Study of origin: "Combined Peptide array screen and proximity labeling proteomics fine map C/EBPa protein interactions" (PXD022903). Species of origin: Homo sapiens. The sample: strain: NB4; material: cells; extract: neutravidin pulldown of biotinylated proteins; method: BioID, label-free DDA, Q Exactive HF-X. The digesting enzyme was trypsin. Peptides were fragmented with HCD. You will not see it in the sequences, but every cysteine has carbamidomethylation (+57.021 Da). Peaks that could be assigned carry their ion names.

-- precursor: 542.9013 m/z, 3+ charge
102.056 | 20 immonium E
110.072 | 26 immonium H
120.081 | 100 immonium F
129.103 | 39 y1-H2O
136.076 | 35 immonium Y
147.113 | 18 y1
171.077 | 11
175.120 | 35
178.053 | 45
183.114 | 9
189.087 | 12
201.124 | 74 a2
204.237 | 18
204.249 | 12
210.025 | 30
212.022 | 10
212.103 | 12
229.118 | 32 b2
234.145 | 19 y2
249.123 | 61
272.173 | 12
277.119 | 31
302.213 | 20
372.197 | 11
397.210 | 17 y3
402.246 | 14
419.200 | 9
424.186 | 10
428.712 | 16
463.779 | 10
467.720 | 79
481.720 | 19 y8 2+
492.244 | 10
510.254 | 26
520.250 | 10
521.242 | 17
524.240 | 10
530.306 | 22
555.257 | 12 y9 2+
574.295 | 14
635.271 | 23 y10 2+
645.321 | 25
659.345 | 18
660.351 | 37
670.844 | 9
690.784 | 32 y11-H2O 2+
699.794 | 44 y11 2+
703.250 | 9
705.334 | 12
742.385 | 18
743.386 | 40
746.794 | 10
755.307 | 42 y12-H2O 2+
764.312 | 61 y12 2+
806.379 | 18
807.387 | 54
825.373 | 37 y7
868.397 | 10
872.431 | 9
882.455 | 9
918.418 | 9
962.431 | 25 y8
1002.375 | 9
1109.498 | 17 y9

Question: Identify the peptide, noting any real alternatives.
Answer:
1. VEECFHGENQYSK (confidence 0.99)

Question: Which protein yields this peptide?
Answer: Methylcytosine dioxygenase TET2 (TET2, Q6N021), residues 781 to 793.

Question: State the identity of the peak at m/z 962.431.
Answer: m/z 962.431 is due to y8, that is, the last 8 residues (HGENQYSK), charge 1+.